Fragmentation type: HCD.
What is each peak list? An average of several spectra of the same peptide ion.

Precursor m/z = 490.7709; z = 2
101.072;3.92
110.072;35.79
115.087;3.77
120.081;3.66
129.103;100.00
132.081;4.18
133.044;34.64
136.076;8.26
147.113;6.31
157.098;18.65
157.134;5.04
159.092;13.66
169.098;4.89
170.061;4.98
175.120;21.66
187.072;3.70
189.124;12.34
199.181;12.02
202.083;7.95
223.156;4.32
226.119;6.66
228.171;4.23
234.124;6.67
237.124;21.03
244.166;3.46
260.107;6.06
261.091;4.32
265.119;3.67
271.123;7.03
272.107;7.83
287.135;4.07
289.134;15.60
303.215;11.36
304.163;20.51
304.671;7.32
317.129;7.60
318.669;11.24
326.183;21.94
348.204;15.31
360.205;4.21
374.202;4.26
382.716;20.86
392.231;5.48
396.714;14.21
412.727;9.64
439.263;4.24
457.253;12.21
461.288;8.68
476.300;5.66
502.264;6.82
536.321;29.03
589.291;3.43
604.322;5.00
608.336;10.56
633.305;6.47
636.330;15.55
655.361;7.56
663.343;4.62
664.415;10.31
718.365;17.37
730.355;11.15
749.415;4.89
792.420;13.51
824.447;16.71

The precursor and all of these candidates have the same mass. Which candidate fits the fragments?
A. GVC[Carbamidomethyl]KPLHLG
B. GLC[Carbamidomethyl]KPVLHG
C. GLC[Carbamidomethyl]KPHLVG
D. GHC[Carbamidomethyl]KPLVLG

GVC[Carbamidomethyl]KPLHLG, listed as A.

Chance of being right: 0.99
Peaks accounted for:
- y2, 189.124
- y3, 326.183
- y4, 439.263
- y5, 536.321
- y6, 664.415
- y7, 824.447
- y7(2+), 412.727
- b2, 157.098
- b3, 317.129
- b6, 655.361
- b7, 792.420
- b7(2+), 396.714
- a2, 129.103
- a3, 289.134
- int(VC[Carbamidomethyl]), 260.107
- int(PLH), 348.204
- int(PLHL), 461.288
- int(KPLH), 476.300
- imm(H), 110.072
- imm(C(cam)), 133.044